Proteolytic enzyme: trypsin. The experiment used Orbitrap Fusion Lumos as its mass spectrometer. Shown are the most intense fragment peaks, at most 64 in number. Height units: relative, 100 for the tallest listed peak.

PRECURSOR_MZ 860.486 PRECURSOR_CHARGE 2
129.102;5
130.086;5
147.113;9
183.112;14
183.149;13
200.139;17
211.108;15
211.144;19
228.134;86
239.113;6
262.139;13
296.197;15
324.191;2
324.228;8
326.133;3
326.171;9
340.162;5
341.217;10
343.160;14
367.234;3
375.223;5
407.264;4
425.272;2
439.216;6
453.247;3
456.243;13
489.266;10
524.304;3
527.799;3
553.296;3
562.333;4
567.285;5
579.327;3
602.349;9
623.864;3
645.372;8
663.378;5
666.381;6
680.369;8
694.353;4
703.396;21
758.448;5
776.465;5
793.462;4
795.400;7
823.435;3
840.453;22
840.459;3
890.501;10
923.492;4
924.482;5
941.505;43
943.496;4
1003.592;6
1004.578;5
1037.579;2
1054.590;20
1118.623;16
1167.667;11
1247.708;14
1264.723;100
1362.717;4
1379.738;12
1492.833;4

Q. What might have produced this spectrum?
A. LNLDPLITHTLNLDK
Confidence in the match: 99%

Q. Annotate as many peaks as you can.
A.
129.10  y1-H2O
130.09  y1-NH3
147.11  y1
183.15  int. PL-CO
200.14  a2
211.11  b2-NH3
211.14  int. PL
228.13  b2
239.11  int. TH
262.14  y2
324.19  b3-NH3
324.23  int. PLI
326.17  int. LDP
340.16  int. THT
341.22  b3
343.16  int. NLD
375.22  y3
425.27  int. PLIT
439.22  b4-NH3
453.25  int. ITHT
456.24  b4
489.27  y4
527.80  y9 2+
553.30  b5
562.33  int. PLITH
602.35  y5
623.86  y11-H2O 2+
663.38  int. PLITHT
666.38  b6
703.40  y6
823.44  y7-NH3
840.46  y7
923.49  y8-H2O
924.48  y8-NH3
941.51  y8
1054.59  y9
1118.62  b10
1167.67  y10
1247.71  y11-NH3
1264.72  y11
1362.72  y12-NH3
1379.74  y12
1492.83  y13